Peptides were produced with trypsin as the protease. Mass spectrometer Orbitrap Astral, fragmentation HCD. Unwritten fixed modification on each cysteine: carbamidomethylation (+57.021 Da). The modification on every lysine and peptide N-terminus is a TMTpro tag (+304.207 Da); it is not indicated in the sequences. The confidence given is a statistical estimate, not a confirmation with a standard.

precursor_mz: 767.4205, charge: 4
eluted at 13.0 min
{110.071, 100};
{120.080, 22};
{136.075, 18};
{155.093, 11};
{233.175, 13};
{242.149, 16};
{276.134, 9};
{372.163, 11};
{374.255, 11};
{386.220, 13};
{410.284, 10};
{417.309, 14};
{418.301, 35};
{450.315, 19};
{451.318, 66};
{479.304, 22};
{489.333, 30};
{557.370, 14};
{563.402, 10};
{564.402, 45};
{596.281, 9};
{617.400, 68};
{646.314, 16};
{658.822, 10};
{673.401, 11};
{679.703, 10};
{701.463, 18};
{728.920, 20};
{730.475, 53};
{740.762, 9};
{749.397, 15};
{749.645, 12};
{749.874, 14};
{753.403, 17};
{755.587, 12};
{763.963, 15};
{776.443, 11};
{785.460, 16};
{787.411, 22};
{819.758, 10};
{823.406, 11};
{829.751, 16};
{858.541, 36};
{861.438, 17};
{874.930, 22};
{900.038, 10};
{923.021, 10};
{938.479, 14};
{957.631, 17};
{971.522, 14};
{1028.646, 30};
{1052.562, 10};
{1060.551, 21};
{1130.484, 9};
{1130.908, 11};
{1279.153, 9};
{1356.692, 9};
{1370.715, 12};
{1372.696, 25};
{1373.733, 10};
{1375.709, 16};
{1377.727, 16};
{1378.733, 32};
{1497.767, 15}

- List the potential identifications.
  1) LAQLQVAYHQLFQEYDNHIK 0.99

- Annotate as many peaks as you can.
  H immonium: 110.071
F immonium: 120.080
Y immonium: 136.075
int(QL): 242.149
int(FQ): 276.134
b1: 418.301
y1: 451.318
b2: 489.333
y2: 564.402
b3: 617.400
y3: 701.463
b10++: 728.920
b4: 730.475
y9++: 749.397
b11-H2O++: 776.443
b11++: 785.460
b5: 858.541
y11-NH3++: 861.438
b13++: 923.021
y12++: 938.479
b7: 1028.646
b15-NH3++: 1060.551
y9: 1497.767

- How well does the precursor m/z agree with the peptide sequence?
  Calculated m/z: 767.4219; error: -1.8 ppm.

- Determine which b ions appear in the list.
  b1, b2, b3, b4, b5, b7, b10, b11 and b13.

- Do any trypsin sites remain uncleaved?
  Missed cleavages: none.